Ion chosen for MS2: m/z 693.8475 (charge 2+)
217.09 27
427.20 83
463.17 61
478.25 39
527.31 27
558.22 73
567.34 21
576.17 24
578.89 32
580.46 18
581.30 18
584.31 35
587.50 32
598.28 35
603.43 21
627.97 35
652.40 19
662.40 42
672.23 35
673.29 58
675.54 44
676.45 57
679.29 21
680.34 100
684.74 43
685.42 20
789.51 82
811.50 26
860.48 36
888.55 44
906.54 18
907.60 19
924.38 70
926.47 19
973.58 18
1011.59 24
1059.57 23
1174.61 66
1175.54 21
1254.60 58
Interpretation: AIDNLAVNLSNEN
How sure: 99%
Chemical formula: C57H95N17O23 | Error: +1.3 ppm | Share of listed intensity explained: 38% | Bonds covered: 7 of 12 | Precursor neutral mass: 1385.680 Da | Peptide ends: one end was not made by the enzyme | Residues whose order the peaks leave open: A1-N4, V7-N8, N11-E12
Ion assignments:
* 463.17 = y_4
* 527.31 = b_5
* 576.17 = y_5
* 580.46 = b_6-H2O
* 598.28 = b_6
* 679.29 = b_7-H2O
* 684.74 = prec-H2O++
* 789.51 = y_7
* 811.50 = b_8
* 860.48 = y_8
* 906.54 = b_9-H2O
* 907.60 = b_9-NH3
* 924.38 = b_9
* 973.58 = y_9
* 1011.59 = b_10
* 1254.60 = b_12

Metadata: The sample: organism: Bacillus subtilis; strain: 168 trp+; material: cells; extract: Arg-C digest; method: LTQ Orbitrap Elite, CID. Which fragmentation method? CID. Fragment tolerance: 0.5 m/z.